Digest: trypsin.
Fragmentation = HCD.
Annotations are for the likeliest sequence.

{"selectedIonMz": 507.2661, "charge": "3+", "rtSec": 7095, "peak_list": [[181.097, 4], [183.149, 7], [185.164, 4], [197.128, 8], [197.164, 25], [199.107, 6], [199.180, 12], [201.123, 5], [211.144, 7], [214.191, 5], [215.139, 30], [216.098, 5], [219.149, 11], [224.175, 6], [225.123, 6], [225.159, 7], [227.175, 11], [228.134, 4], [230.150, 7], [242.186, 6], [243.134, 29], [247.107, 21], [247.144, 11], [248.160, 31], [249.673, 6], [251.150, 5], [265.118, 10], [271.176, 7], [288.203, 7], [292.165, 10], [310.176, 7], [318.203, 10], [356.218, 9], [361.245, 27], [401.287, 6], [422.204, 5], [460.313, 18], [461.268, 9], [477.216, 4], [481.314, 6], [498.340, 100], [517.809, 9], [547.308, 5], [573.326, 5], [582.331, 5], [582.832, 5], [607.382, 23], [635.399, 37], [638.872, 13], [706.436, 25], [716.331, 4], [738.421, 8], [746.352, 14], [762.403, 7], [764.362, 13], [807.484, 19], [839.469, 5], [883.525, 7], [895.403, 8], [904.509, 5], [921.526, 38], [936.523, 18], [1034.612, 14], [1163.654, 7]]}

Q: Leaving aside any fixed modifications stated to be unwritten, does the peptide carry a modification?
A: The answer is no.

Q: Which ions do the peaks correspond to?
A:
248.16  y2 +TK
361.25  y3 +L
460.31  y4 +V
607.38  y5 +F
738.42  y6 +M
839.47  y7 +T
936.52  y8 +P
230.15  y2-18
764.36  b6-18
895.40  b7-18
265.12  a2
477.22  internal-PTMF

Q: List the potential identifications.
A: EYYKPTMFVLTK (prob. 0.99)
Further peaks fit a co-eluting peptide: KILEINTAHPIIR, charge 3, m/z 506.64; its peaks: b2 242.19, y2 288.20, y3 401.29, y4 498.34, y5 635.40, y6 706.44, y7 807.48, b8 883.53, y8 921.53, y9 1034.61, y10 1163.65